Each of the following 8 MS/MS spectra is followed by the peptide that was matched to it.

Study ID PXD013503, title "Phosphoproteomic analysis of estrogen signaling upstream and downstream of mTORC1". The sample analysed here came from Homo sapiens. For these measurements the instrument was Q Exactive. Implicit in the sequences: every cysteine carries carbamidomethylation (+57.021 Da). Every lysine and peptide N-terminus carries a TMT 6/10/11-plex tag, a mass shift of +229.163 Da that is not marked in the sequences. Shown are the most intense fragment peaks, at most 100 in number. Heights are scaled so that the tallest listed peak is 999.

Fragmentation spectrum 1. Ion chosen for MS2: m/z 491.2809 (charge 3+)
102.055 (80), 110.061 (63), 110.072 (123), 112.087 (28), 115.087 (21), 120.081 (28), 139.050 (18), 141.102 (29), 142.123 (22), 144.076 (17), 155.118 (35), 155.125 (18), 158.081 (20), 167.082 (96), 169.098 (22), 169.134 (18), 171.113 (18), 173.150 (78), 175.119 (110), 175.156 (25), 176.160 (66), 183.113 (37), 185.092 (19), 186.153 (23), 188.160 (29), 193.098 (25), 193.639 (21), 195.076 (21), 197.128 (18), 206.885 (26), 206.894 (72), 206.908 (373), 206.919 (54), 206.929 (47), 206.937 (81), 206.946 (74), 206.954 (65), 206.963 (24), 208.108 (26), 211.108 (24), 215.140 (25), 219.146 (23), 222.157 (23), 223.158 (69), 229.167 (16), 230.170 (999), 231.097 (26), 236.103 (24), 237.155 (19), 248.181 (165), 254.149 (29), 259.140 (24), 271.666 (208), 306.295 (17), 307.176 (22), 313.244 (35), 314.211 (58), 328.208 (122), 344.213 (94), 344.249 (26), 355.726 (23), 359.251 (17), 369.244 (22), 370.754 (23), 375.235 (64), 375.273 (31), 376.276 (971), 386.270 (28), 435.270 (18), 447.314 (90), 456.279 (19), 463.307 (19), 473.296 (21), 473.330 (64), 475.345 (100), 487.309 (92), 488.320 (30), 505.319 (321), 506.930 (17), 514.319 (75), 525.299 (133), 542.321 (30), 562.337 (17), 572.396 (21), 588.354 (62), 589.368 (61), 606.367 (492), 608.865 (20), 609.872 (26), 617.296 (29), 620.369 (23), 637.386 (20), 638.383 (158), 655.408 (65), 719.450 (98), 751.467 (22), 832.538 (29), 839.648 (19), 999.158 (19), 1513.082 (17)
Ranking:
1) RSS[+79.9663]LLTEK [almost certain]
Intensity explained: 50%
Peak annotations:
imm E: 102.06
imm R-NH3: 112.09
b(1)++: 193.64
intact tag: 230.17
b(2)++: 237.16
b(3)-H3PO4++: 271.67
b(4)-H3PO4++: 328.21
y(1)-NH3: 359.25
y(1): 376.28
b(1): 386.27
b(6)-H3PO4++: 435.27
b(2)-NH3: 456.28
y(2)-H2O: 487.31
y(2)-H2O isotope: 488.32
y(2): 505.32
b(3)-H3PO4: 542.32
y(3)-H2O: 588.35
y(3): 606.37
b(4)-H3PO4: 655.41
y(4): 719.45
y(5): 832.54

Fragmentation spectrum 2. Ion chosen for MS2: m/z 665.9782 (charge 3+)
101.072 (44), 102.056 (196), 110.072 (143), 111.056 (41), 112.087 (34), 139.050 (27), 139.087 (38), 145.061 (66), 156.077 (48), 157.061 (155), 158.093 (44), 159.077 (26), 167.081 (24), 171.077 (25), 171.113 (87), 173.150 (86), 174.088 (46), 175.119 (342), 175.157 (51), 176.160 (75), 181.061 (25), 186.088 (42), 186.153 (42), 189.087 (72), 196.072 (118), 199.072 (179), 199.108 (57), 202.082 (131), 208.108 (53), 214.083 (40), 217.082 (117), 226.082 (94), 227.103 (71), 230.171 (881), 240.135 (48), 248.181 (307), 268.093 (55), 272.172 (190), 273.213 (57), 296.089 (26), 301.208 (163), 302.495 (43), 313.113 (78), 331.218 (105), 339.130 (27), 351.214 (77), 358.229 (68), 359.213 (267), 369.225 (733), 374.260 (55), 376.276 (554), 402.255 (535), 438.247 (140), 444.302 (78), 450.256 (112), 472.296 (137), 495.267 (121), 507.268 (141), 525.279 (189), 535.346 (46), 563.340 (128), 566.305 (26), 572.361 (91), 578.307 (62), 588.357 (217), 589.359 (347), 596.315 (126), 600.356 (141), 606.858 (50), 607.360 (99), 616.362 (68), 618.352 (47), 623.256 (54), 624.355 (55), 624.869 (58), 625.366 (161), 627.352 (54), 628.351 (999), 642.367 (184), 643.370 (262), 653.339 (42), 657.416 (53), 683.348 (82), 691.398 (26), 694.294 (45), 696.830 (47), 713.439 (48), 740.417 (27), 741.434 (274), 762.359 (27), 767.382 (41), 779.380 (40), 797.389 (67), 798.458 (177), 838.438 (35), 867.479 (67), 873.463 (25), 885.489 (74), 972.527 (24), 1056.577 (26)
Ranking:
1) ATPELGSSENSASS[+79.9663]PPR [almost certain]
Intensity explained: 47%
Peak annotations:
imm E: 102.06
imm R-NH3: 112.09
y(1)-NH3: 158.09
y(1): 175.12
intact tag: 230.17
y(2): 272.17
a(1): 273.21
b(1): 301.21
y(3)-H2O: 351.21
y(3): 369.23
a(2): 374.26
b(2): 402.26
y(4)-H3PO4: 438.25
y(5)-H3PO4: 525.28
y(6)-H3PO4: 596.32
a(4): 600.36
y(5): 623.26
b(4): 628.35
y(7)-H3PO4: 683.35
y(6): 694.29
a(5): 713.44
b(5): 741.43
y(8)-H3PO4: 797.39
b(6): 798.46
b(7)-H2O: 867.48
b(7): 885.49
b(8): 972.53

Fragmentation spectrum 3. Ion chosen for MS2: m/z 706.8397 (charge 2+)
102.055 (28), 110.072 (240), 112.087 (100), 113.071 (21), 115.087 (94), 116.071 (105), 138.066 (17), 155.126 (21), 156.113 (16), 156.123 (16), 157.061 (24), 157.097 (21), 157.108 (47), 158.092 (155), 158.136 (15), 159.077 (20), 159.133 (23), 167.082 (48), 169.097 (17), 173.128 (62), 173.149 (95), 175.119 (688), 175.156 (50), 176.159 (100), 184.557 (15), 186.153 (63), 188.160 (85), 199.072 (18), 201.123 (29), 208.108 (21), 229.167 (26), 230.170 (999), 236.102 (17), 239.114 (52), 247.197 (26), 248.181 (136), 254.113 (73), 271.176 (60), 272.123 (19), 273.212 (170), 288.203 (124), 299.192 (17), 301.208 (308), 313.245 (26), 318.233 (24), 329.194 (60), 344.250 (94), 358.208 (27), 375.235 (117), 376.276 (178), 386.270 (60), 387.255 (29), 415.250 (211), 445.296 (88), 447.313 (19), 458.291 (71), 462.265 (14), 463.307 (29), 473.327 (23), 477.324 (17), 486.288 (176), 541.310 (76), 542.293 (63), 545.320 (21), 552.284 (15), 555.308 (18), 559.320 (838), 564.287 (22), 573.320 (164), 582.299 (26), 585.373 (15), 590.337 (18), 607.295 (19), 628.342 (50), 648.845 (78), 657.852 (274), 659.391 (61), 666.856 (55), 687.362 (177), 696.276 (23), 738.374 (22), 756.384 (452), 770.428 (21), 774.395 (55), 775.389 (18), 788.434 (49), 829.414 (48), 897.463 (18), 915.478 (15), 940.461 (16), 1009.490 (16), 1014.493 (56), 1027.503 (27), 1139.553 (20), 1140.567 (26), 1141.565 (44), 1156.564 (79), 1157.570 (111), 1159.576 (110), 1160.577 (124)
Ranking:
1) ANASNS[+79.9663]PSSLR [almost certain]
Intensity explained: 65%
Peak annotations:
imm R-NH3: 112.09
y(1)-H2O: 157.11
y(1)-NH3: 158.09
int(AS): 159.08
int(SL-CO): 173.13
y(1): 175.12
int(SL): 201.12
intact tag: 230.17
int(PSS-H2O): 254.11
y(2)-NH3: 271.18
int(PSS): 272.12
a(1): 273.21
y(2): 288.20
b(1): 301.21
y(3)-NH3: 358.21
y(3): 375.24
a(2): 387.26
b(2): 415.25
a(3): 458.29
y(4): 462.27
b(3): 486.29
y(5)-H2O: 541.31
y(5)-NH3: 542.29
a(4): 545.32
b(4)-H2O: 555.31
y(5): 559.32
b(4): 573.32
y(6)-H3PO4: 628.34
precursor-H3PO4++: 657.85
b(5): 687.36
b(6)-H3PO4: 756.38
y(8)-H3PO4: 829.41
b(8)-H3PO4: 940.46
y(10)-H3PO4: 1014.49
b(9)-H3PO4: 1027.50

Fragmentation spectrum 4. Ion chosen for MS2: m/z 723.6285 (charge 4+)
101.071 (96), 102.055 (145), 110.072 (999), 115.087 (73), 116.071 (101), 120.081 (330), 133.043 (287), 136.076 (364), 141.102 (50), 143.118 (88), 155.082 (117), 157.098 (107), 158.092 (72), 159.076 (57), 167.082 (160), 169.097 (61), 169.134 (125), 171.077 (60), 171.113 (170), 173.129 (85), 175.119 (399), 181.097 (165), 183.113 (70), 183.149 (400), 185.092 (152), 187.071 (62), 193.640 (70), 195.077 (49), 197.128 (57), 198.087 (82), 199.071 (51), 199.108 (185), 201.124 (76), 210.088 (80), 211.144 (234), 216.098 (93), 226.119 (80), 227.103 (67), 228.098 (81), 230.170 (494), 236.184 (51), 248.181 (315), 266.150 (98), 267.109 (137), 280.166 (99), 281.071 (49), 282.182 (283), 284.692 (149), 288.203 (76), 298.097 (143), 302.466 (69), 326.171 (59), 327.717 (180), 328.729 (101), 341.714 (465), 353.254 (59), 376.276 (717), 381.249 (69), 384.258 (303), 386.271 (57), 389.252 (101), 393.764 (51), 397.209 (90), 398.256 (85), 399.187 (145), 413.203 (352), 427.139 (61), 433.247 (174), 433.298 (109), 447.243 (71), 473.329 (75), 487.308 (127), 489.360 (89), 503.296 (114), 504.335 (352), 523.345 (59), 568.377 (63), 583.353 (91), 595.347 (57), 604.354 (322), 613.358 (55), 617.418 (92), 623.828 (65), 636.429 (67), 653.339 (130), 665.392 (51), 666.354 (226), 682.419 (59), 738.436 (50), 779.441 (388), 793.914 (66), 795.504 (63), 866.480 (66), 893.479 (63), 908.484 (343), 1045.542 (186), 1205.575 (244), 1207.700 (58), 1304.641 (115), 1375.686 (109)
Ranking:
1) RLS[+79.9663]NLPTVDPIAVCHELYNTIR as its M+1 isotope [almost certain]
Intensity explained: 48%
Peak annotations:
imm E: 102.06
imm H: 110.07
imm C(cam): 133.04
imm Y: 136.08
y(1)-NH3: 158.09
y(1): 175.12
b(1)++: 193.64
intact tag: 230.17
int(PIA): 282.18
b(3)-H3PO4++: 284.69
y(2): 288.20
int(DPI): 326.17
b(4)-H3PO4++: 341.71
int(PIAV): 381.25
b(1): 386.27
y(3): 389.25
int(DPIA): 397.21
b(5)-H3PO4++: 398.26
int(PTVD): 413.20
int(CHE): 427.14
b(5)++: 447.24
y(4): 503.30
b(3)-H3PO4: 568.38
b(9)-H3PO4++: 604.35
b(9)++: 653.34
b(3): 666.35
b(4)-H3PO4: 682.42
y(6): 779.44
b(5)-H3PO4: 795.50
b(5): 893.48
y(7): 908.48
y(8): 1045.54
y(9): 1205.58
b(9)-H3PO4: 1207.70
y(10): 1304.64
y(11): 1375.69

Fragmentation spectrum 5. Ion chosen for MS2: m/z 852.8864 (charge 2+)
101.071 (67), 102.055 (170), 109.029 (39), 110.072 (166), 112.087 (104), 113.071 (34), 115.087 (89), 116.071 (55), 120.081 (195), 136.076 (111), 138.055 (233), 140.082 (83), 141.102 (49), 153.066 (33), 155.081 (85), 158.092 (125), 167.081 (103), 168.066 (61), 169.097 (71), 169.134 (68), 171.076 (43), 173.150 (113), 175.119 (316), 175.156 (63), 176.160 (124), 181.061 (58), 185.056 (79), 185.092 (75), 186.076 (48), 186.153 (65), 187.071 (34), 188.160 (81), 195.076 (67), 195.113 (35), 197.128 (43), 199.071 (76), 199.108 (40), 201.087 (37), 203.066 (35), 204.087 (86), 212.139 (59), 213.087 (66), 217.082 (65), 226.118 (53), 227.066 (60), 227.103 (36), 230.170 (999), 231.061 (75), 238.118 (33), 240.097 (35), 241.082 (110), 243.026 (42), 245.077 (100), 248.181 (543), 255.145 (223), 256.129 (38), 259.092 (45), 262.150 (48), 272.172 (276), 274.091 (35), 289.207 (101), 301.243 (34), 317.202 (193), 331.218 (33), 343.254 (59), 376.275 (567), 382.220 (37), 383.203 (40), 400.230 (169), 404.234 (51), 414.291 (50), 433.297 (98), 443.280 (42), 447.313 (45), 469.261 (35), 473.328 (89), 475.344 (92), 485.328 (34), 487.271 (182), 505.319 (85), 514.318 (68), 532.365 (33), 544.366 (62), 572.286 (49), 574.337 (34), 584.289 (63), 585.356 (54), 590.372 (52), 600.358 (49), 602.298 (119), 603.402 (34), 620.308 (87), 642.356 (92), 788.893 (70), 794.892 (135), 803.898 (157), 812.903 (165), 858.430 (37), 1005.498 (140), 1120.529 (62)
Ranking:
1) SST[+79.9663]DFSELEQPR [highly likely]
Intensity explained: 39%
Peak annotations:
imm Q: 101.07
imm E: 102.06
imm R-NH3: 112.09
imm F: 120.08
y(1)-NH3: 158.09
y(1): 175.12
intact tag: 230.17
y(2)-NH3: 255.15
y(2): 272.17
a(1): 289.21
b(1): 317.20
y(3)-H2O: 382.22
y(3)-NH3: 383.20
y(3): 400.23
b(2): 404.23
b(3)-H3PO4: 487.27
b(4)-H3PO4: 602.30
y(5): 642.36
precursor-H3PO4++: 803.90
y(7): 858.43
y(8): 1005.50
y(9): 1120.53

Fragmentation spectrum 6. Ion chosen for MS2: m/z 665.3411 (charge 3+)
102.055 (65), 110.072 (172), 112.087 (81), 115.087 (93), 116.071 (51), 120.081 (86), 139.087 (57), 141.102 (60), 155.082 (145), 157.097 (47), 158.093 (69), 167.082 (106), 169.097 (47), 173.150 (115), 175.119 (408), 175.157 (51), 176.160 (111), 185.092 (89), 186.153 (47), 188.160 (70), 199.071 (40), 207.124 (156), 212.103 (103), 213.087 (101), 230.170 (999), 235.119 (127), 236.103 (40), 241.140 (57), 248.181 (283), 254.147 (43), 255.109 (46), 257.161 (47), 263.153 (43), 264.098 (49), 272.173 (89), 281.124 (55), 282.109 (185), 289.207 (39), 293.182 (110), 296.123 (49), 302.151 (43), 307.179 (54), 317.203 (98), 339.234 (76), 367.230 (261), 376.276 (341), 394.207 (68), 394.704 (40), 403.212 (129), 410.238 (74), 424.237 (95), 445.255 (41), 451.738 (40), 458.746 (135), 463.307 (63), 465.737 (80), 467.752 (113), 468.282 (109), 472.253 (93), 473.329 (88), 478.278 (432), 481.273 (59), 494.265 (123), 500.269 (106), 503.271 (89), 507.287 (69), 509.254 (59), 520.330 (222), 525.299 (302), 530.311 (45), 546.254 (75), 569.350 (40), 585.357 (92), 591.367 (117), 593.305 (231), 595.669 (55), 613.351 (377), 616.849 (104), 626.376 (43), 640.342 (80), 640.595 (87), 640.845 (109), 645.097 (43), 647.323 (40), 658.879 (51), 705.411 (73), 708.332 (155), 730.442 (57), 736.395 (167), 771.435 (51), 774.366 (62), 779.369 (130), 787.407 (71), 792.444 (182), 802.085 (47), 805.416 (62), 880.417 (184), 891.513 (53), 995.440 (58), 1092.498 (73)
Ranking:
1) SNS[+79.9663]LPHSAVSNAGSK [highly likely]
2) S[+79.9663]NSLPHSAVSNAGSK [less likely]
The peaks do not settle the modification site.
Intensity explained: 31%
Peak annotations under the best match:
imm H: 110.07
intact tag: 230.17
a(1): 289.21
b(1): 317.20
y(1): 376.28
b(6)-H3PO4++: 424.24
y(2): 463.31
b(7)-H3PO4++: 467.75
b(3)-H3PO4: 500.27
b(8)-H3PO4++: 503.27
y(3): 520.33
y(9)++: 525.30
y(4): 591.37
b(4)-H3PO4: 613.35
y(5): 705.41
y(6): 792.44
y(7): 891.51

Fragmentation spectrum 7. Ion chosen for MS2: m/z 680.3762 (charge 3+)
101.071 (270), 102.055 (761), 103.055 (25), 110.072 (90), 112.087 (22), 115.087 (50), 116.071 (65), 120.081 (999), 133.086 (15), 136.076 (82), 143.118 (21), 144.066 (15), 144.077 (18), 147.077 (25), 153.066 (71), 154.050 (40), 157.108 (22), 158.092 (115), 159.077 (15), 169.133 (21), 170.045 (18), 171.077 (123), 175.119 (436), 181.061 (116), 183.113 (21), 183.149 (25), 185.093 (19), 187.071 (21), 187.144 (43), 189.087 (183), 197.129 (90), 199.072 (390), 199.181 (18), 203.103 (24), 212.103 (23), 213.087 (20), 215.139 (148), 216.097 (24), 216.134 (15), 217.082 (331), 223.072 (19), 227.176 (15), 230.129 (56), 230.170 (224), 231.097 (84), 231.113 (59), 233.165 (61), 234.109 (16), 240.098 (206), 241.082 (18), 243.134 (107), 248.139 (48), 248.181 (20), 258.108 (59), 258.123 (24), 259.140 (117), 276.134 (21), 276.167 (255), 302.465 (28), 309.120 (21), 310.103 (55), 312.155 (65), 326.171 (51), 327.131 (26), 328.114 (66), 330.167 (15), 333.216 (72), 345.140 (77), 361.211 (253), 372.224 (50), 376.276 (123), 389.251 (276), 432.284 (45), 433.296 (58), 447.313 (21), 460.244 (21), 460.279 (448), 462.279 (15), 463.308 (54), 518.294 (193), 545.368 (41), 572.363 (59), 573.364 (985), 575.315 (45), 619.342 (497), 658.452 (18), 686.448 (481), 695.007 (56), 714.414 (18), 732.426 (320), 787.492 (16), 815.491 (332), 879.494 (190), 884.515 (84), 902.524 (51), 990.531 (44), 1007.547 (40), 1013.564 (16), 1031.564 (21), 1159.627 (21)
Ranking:
1) MVLLESEQFLTELTR as its M+1 isotope [almost certain]
Intensity explained: 84%
Peak annotations:
imm Q: 101.07
imm E: 102.06
imm R-NH3: 112.09
imm F: 120.08
y(1)-H2O: 157.11
y(1)-NH3: 158.09
y(1): 175.12
int(LT-CO): 187.14
int(ES-CO): 189.09
int(LT-H2O): 197.13
int(ES-H2O): 199.07
int(LL-CO): 199.18
int(TE-CO): 203.10
int(TE-H2O): 213.09
int(LT): 215.14
int(ES): 217.08
int(LL): 227.18
intact tag: 230.17
int(TE): 231.10
int(EQ-H2O): 240.10
int(LE): 243.13
int(QF-CO): 248.14
int(EQ): 258.11
y(2)-NH3: 259.14
int(QF): 276.13
y(2): 276.17
int(LES-H2O): 312.16
int(SEQ-H2O): 327.13
int(LES): 330.17
a(1): 333.22
int(SEQ): 345.14
b(1): 361.21
y(3)-NH3: 372.22
y(3): 389.25
a(2): 432.28
b(2): 460.28
y(4): 518.29
a(3): 545.37
b(3): 573.36
y(5): 619.34
a(4): 658.45
b(4): 686.45
y(6)-H2O: 714.41
y(6): 732.43
a(5): 787.49
b(5): 815.49
y(7): 879.49
b(6)-H2O: 884.52
b(6): 902.52
y(8)-NH3: 990.53
y(8): 1007.55
b(7)-H2O: 1013.56
b(7): 1031.56
b(8): 1159.63

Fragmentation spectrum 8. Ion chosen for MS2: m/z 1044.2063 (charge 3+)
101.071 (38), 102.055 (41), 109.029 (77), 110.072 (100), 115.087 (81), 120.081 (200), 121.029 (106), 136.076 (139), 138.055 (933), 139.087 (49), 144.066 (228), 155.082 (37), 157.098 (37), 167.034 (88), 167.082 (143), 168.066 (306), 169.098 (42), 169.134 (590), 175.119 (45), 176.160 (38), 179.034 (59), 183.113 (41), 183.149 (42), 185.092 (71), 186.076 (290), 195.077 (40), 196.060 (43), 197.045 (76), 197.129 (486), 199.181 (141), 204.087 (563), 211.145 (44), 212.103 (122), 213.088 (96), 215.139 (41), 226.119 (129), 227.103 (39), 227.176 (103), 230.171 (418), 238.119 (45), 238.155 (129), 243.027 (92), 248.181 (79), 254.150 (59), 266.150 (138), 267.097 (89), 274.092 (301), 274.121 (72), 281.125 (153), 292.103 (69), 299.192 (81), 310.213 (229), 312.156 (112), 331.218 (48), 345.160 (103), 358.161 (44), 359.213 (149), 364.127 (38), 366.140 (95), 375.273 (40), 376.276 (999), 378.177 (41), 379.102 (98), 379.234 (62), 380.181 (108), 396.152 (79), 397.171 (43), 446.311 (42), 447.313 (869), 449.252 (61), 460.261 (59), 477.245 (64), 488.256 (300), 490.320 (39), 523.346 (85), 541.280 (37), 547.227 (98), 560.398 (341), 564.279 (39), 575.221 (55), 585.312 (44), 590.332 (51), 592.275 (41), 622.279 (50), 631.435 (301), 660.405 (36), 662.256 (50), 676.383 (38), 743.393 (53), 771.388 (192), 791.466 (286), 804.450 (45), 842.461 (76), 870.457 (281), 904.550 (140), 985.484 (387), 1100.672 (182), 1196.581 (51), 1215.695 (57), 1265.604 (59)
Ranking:
1) EEPWVDPNS[+79.9663]PVLLEDPVLCALAK as its M+1 isotope [almost certain]
Intensity explained: 42%
Peak annotations:
imm E: 102.06
intact tag: 230.17
int(PVL): 310.21
int(VDP): 312.16
a(1): 331.22
int(LCA): 345.16
int(LED): 358.16
b(1): 359.21
int(S[+79.9663]PV): 364.13
y(1): 376.28
int(PNS[+79.9663]): 379.10
y(2): 447.31
a(2): 460.26
b(2): 488.26
int(PVLCA): 541.28
y(3): 560.40
int(PNS[+79.9663]PV): 575.22
b(3): 585.31
y(4): 631.44
a(4): 743.39
b(4): 771.39
y(5): 791.47
a(5): 842.46
b(5): 870.46
y(6): 904.55
b(6): 985.48
y(8): 1100.67
b(8): 1196.58
y(9): 1215.70
b(9)-H3PO4: 1265.60